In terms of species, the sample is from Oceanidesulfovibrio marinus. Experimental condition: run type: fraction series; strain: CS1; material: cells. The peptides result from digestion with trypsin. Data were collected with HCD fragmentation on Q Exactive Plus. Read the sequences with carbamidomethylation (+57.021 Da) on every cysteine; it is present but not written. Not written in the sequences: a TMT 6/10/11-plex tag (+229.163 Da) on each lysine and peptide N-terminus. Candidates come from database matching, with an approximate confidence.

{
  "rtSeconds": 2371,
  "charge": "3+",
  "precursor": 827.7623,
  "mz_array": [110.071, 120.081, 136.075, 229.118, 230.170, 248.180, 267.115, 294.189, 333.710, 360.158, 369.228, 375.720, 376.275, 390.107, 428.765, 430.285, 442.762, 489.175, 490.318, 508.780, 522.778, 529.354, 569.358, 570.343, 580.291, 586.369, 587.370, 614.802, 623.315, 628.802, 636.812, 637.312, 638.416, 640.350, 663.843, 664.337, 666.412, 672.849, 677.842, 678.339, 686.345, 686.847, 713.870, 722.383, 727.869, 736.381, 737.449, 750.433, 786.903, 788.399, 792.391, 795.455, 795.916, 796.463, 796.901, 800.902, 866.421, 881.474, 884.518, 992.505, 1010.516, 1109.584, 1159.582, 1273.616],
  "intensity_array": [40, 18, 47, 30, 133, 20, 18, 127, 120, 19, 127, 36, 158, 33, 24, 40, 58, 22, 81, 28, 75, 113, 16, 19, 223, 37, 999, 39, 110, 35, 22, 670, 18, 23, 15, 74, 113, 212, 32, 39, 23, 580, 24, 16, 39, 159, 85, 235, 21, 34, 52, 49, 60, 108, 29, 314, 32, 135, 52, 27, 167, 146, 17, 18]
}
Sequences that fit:
  TVVHAFCDNVVEMYPNK (secure, 99%)
Precursor error: +2.1 ppm
Bond coverage: 15 of 16
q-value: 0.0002
Organism: Oceanidesulfovibrio marinus
Measured neutral mass: 2480.265 Da
Matched peaks:
110.07 → Imm-H
120.08 → Imm-F
136.08 → Imm-Y
229.12 → int. VE
230.17 → whole tag
294.19 → y3^2+
333.71 → b4^2+
360.16 → int. VEM
369.23 → b5^2+
375.72 → y4^2+
376.28 → y1
390.11 → int. CDN
430.29 → b2
442.76 → b6^2+
489.18 → int. CDNV
490.32 → y2
522.78 → b7^2+
529.35 → b3
569.36 → y3-H2O
570.34 → y3-NH3
580.29 → b8^2+
587.37 → y3
628.80 → b9-NH3^2+
637.31 → b9^2+
638.42 → a4
666.41 → b4
677.84 → b10-H2O^2+
678.34 → b10-NH3^2+
686.85 → b10^2+
727.87 → b11-NH3^2+
736.38 → b11^2+
737.45 → b5
750.43 → y4
792.39 → b12-NH3^2+
800.90 → b12^2+
866.42 → b13^2+
881.47 → y5
884.52 → b6
992.51 → y6-H2O
1010.52 → y6
1109.58 → y7
1159.58 → b8
1273.62 → b9